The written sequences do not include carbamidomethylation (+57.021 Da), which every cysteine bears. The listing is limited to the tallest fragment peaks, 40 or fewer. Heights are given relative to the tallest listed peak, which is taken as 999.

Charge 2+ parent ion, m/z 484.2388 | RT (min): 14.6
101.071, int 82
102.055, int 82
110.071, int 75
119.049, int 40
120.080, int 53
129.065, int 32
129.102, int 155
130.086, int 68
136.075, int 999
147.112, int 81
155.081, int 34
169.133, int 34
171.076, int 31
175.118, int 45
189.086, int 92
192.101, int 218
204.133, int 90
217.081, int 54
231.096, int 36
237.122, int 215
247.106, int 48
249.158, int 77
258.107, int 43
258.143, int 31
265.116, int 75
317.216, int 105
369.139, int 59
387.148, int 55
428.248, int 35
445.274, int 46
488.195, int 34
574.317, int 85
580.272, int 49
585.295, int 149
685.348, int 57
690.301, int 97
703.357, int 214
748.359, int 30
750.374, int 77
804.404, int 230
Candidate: YTEEQLGK
Chance of being right: 0.99
Modifications: none | Chemical formula: C42H66N10O16 | Mass error: -2.9 ppm | Matched intensity: 70% | Cleavages seen: 7 of 7 | Protein match: Endophilin-B1-like isoform X1 (LOC116304926, A0A6P8IU63) | Location: 37-44 | Precursor neutral mass: 966.463 Da | Specificity: one end was not made by the enzyme | Order not fixed by the main ion series: none
Ion assignments: 101.071 = imm. Q | 102.055 = imm. E | 129.102 = y1-H2O+ | 130.086 = y1-NH3+ | 136.075 = imm. Y | 147.112 = y1+ | 204.133 = y2+ | 231.096 = int. TE | 237.122 = a2+ | 247.106 = b2-H2O+ | 258.107 = int. EQ | 265.116 = b2+ | 317.216 = y3+ | 369.139 = int. EEQ-H2O | 387.148 = int. EEQ | 428.248 = y4-NH3+ | 445.274 = y4+ | 488.195 = int. TEEQ | 574.317 = y5+ | 685.348 = y6-H2O+ | 703.357 = y6+ | 804.404 = y7+

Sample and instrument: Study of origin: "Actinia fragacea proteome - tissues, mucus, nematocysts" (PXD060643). Material from Actinia fragacea was analysed. Conditions of this sample: extract: SDT buffer protein extract, trypsin digest. Proteolysis was carried out with trypsin. For these measurements the instrument was Q Exactive HF and fragmentation was done by HCD.